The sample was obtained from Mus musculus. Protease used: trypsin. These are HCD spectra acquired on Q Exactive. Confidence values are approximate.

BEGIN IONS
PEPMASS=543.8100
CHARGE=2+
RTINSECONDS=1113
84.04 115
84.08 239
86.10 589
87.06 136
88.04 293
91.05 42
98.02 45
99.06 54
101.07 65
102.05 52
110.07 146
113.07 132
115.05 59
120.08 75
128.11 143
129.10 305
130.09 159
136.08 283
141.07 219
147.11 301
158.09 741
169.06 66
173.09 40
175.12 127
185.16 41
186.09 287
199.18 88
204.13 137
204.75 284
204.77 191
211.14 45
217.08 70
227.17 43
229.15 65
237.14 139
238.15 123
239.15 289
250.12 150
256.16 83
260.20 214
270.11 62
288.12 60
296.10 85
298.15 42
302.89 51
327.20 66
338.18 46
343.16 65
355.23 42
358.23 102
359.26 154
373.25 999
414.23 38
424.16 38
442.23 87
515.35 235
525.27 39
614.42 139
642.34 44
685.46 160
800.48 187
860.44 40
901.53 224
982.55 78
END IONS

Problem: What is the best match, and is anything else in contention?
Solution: NATDAVGVVLK
Match probability: 0.99
Close rivals: none close

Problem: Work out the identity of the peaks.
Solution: 158.09 is a2+; 86.10 is L/I immonium; 129.10 is y1-H2O+; 147.11 is y1+; 88.04 is D immonium; 186.09 is b2+; 84.08 is K-NH3 immonium; 515.35 is y5+; 901.53 is y9+; 260.20 is y2+; 800.48 is y8+; 685.46 is y7+; 130.09 is y1-NH3+; 359.26 is y3+; 614.42 is y6+; 87.06 is a1+; 256.16 is internal VGV; 169.06 is b2-NH3+; 327.20 is internal AVGV; 343.16 is internal DAVG; 270.11 is b3-NH3+; 288.12 is internal ATD; 355.23 is internal VGVV

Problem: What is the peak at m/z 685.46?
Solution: The signal at m/z 685.46 corresponds to y7+, namely the last 7 residues (AVGVVLK), charge 1+.